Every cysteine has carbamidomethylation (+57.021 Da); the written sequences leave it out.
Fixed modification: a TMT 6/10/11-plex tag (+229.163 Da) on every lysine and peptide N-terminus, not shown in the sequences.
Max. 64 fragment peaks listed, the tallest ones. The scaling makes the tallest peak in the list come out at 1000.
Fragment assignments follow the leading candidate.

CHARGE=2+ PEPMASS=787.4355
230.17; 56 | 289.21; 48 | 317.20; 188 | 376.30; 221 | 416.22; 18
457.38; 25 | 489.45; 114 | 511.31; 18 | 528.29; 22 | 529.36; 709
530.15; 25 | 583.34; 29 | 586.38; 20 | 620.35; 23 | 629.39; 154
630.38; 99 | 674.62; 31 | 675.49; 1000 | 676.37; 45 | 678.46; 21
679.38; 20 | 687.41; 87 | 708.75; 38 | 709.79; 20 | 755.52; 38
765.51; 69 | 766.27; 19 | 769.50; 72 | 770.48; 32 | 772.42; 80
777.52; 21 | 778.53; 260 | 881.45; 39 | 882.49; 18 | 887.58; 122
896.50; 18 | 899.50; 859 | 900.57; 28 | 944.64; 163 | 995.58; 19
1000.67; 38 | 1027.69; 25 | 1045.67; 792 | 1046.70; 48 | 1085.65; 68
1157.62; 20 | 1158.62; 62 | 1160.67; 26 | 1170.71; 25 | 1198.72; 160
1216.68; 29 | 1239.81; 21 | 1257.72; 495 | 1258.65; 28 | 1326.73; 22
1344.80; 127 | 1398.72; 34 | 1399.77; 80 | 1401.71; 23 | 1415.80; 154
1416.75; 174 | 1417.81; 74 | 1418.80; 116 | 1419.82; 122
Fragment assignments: {"376.30": "y(1)", "489.45": "y(2)", "675.49": "y(3)", "887.58": "y(5)", "944.64": "y(6)", "1045.67": "y(7)", "1160.67": "y(8)", "1257.72": "y(9)", "629.39": "y(9)++", "317.20": "b(1)", "529.36": "b(3)", "630.38": "b(4)", "687.41": "b(5)", "899.50": "b(7)", "1085.65": "b(8)", "1198.72": "b(9)", "772.42": "y(4)-H2O", "1027.69": "y(7)-H2O", "1239.81": "y(9)-H2O", "511.31": "b(3)-H2O", "881.45": "b(7)-H2O", "289.21": "a(1)", "1170.71": "a(9)", "778.53": "precursor-H2O++", "676.37": "y(3) M+1", "900.57": "b(7) M+1", "1046.70": "y(7) M+1", "1258.65": "y(9) M+1"}
First choice: SPDTGPDWLK (0.99)
Modifications: only the fixed ones; Molecular formula: C66[13C]8H114N14[15N]2O21; Monoisotopic mass: 1572.8554 Da; Mass error: +0.7 ppm; Bond coverage: 8 of 9; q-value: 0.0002; Protein match: Histone-lysine N-methyltransferase 2D (KMT2D, O14686); Position in protein: 4849-4858; Protein's organism: Homo sapiens; Measured neutral mass: 1572.856 Da

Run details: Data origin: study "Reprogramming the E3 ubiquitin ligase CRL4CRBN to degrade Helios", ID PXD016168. Species sampled: Homo sapiens. The protease used was trypsin. The instrument in this experiment was Orbitrap Fusion Lumos; ions were fragmented by CID. Fragment tolerance: 0.5 m/z.